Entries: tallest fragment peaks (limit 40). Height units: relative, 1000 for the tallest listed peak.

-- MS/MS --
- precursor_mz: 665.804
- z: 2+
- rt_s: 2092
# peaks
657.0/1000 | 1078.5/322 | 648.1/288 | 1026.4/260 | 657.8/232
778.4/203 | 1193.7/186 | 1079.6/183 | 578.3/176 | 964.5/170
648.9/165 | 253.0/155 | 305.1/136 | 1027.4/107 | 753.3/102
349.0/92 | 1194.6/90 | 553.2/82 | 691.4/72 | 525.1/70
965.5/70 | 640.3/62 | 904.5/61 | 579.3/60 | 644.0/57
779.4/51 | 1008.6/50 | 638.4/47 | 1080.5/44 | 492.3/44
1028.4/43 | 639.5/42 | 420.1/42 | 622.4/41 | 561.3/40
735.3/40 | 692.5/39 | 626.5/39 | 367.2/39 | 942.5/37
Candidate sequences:
1. HDNWSLGTDTGK, probability 99%
Modifications: none
Elemental formula: C56H83N17O21
From protein: Glutamine synthetase (SAMN02745229_04102, A0A1M6GJZ8)
Position in protein: 323-334
Species: Butyrivibrio fibrisolvens
Neutral mass: 1329.593 Da
Residues whose order the peaks leave open: G7-T8, T10-K12
Ion assignments:
ion	m/z
b2	253.0
y3	305.1
b3-H2O	349.0
b3	367.2
y4	420.1
a4	525.1
b4	553.2
y6-NH3	561.3
y6	578.3
y6 isotope	579.3
b5	640.3
parent-H2O^2	657.0
y7	691.4
y7 isotope	692.5
b6-H2O	735.3
b6	753.3
y8	778.4
y8 isotope	779.4
y9	964.5
y9 isotope	965.5
b9	1026.4
b9 isotope	1027.4
y10	1078.5
y10 isotope	1079.6
y11	1193.7
y11 isotope	1194.6

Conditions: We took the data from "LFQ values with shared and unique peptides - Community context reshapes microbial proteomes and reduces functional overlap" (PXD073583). The protein sample was treated with trypsin for digestion. Peptide fragmentation: CID. Fragment masses are of low resolution, good to about 0.5 m/z.